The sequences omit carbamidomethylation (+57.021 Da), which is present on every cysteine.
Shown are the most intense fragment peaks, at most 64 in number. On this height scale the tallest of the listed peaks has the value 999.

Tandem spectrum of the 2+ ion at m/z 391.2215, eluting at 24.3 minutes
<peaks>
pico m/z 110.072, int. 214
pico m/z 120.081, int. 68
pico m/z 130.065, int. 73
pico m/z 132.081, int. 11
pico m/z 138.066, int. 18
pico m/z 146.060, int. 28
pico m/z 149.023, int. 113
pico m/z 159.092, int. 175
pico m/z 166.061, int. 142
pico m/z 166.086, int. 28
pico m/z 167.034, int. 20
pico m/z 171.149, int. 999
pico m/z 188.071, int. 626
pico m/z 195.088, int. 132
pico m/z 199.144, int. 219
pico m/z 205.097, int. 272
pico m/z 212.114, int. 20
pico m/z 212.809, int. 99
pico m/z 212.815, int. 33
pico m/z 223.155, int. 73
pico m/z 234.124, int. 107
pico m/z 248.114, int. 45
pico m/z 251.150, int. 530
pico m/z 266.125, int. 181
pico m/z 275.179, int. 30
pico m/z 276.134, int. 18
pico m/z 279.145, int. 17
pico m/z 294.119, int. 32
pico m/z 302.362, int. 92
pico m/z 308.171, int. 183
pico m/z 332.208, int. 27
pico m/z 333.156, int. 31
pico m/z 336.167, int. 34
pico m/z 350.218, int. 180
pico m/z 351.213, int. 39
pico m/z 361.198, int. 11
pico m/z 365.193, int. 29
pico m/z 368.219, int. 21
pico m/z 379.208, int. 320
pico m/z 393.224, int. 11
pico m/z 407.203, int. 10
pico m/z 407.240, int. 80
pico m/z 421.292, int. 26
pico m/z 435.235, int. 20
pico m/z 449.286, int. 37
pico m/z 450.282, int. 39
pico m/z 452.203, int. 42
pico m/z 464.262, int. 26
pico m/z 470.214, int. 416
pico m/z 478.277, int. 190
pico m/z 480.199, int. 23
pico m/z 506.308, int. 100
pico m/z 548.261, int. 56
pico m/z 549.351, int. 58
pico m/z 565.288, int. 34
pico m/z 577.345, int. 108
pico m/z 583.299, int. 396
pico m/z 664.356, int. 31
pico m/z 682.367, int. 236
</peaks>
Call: VVIHGAW
Conf.: very high
Modifications: none; Calculated mass: 780.4283 Da; Explained intensity: 70%; Bond coverage: 6 of 6; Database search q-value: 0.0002; Precursor neutral mass: 780.428 Da; Stretches of unproven order: none
Matched peaks:
110.07  immonium H
159.09  immonium W
171.15  a2
195.09  int. HG
199.14  b2
205.10  y1
223.16  int. IH-28
251.15  int. IH
266.13  int. HGA
276.13  y2
308.17  int. IHG
333.16  y3
350.22  int. VIH
379.21  int. IHGA
407.24  int. VIHG
421.29  a4
449.29  b4
452.20  y4-18
470.21  y4
506.31  b5
549.35  a6
577.35  b6
583.30  y5
682.37  y6

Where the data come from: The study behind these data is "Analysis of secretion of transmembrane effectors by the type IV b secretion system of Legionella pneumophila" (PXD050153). In terms of species, the sample is from Legionella pneumophila. Protease for the digest: trypsin. Acquisition: HCD on Q Exactive.